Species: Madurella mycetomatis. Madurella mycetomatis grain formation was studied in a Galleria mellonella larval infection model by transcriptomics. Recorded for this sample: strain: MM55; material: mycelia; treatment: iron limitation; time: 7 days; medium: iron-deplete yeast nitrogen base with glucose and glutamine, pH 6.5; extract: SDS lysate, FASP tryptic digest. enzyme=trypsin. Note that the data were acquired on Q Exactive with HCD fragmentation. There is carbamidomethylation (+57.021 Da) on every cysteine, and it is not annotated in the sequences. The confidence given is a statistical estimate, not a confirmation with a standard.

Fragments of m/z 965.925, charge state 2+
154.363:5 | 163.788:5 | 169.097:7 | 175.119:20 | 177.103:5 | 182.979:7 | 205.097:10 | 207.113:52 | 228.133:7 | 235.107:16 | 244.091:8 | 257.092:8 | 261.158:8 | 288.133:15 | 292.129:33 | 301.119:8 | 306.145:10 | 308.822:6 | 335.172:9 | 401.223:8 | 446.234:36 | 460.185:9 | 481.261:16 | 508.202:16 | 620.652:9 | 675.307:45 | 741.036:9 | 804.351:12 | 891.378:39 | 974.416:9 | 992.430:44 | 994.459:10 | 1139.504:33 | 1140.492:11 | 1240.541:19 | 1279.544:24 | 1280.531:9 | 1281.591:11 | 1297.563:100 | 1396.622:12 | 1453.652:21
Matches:
1. SFGADGVGTFTSEGGDEAAR: 99%
Calculated monoisotopic mass: 1929.8341 Da
Matched intensity: 78%
Bond coverage: 13 of 19
Measured neutral mass: 1929.835 Da
Order not shown by the fragments: S1-F2, A4-D5, G14-D16, E17-A19
Matched peaks:
154.363:5 (?) | 163.788:5 (?) | 169.097:7 (?) | 175.119:20 (y1) | 177.103:5 (int(FG-CO)) | 182.979:7 (?) | 205.097:10 (int(FG)) | 207.113:52 (a2) | 228.133:7 (?) | 235.107:16 (b2) | 244.091:8 (int(GAD)) | 257.092:8 (?) | 261.158:8 (?) | 288.133:15 (int(GTF-H2O)) | 292.129:33 (b3) | 301.119:8 (?) | 306.145:10 (int(GTF)) | 308.822:6 (?) | 335.172:9 (?) | 401.223:8 (?) | 446.234:36 (y4) | 460.185:9 (b5-H2O) | 481.261:16 (?) | 508.202:16 (?) | 620.652:9 (?) | 675.307:45 (y7) | 741.036:9 (?) | 804.351:12 (y8) | 891.378:39 (y9) | 974.416:9 (y10-H2O) | 992.430:44 (y10) | 994.459:10 (?) | 1139.504:33 (y11) | 1140.492:11 (?) | 1240.541:19 (y12) | 1279.544:24 (y13-H2O) | 1280.531:9 (y13-NH3) | 1281.591:11 (?) | 1297.563:100 (y13) | 1396.622:12 (y14) | 1453.652:21 (y15)